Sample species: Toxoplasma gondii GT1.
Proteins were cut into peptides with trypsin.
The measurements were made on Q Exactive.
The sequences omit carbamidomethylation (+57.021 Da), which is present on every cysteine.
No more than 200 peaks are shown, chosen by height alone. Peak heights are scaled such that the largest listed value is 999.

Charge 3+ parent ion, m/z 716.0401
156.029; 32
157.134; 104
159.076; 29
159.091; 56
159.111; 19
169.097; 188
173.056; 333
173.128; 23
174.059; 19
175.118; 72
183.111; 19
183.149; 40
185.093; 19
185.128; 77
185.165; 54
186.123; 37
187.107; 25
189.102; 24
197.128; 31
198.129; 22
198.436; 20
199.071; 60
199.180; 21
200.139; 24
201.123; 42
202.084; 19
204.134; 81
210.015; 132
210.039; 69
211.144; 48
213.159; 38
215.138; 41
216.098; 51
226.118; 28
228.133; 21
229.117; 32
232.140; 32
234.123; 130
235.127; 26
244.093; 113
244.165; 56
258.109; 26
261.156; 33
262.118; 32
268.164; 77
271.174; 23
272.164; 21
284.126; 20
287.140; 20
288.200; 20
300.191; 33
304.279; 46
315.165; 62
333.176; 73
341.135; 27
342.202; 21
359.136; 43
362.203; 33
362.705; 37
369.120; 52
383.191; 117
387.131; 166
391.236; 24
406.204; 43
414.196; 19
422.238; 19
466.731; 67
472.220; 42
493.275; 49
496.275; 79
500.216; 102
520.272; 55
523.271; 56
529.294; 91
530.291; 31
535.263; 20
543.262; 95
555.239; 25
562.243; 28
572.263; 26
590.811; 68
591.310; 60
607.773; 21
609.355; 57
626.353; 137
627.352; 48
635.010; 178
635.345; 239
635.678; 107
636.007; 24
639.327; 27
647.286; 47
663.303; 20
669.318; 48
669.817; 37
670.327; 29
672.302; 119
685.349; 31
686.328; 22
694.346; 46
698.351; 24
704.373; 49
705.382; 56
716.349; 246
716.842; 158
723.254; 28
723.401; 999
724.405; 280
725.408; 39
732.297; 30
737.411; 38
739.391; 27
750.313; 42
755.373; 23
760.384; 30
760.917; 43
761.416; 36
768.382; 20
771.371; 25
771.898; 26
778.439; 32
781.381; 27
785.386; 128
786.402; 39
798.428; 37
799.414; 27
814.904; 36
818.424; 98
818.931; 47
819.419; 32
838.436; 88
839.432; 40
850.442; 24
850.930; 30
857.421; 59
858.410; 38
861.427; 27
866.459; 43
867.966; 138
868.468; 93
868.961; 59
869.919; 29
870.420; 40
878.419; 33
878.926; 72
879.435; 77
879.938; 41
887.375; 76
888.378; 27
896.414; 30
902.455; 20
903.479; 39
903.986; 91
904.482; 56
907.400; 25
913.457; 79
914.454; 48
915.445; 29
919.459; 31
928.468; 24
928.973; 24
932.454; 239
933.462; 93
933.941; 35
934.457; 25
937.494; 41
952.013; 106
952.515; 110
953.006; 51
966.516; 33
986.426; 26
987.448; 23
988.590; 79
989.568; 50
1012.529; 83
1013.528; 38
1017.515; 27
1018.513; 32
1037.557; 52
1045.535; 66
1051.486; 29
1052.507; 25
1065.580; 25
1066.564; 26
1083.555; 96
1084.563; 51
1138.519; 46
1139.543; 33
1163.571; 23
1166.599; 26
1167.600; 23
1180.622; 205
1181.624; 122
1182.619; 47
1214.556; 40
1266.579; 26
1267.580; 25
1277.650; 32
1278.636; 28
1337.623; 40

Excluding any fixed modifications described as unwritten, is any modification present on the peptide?
No, none to report.

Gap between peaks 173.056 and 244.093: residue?
The gap amounts to 71.037; the matching residue is alanine (A) at residue mass 71.037.

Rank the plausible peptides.
DGAPAVDLLQEAKDPPPVEGK (0.99)

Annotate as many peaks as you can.
204.13 [y2]; 333.18 [y3]; 529.29 [y5]; 626.35 [y6]; 723.40 [y7]; 362.20 [y7++]; 838.44 [y8]; 966.52 [y9]; 1037.56 [y10]; 1166.60 [y11]; 704.37 [y13++]; 760.92 [y14++]; 818.42 [y15++]; 867.97 [y16++]; 903.48 [y17++]; 952.01 [y18++]; 635.01 [y18+++]; 173.06 [b2]; 244.09 [b3]; 186.12 [y2-H2O]; 187.11 [y2-NH3]; 315.17 [y3-H2O]; 705.38 [y7-H2O]; 1277.65 [y12-NH3]; 639.33 [y12-NH3++]; 1163.57 [b12-NH3]; 216.10 [a3]; 226.12 [internal GAP]; 268.16 [internal PAV]; 342.20 [internal DLL]; 383.19 [internal PAVD]; 391.24 [internal PPPV]; 496.28 [internal PAVDL]; 520.27 [internal PPPVE]; 609.36 [internal PAVDLL]; 174.06 [b2 isotope]; 627.35 [y6 isotope]; 635.35 [y18+++ isotope]; 635.68 [y18+++ 2nd isotope]; 636.01 [y18+++ 3rd isotope]; 724.41 [y7 isotope]; 725.41 [y7 2nd isotope]; 761.42 [y14++ isotope]; 818.93 [y15++ isotope]; 839.43 [y8 isotope]; 868.47 [y16++ isotope]; 952.52 [y18++ isotope]; 1167.60 [y11 isotope]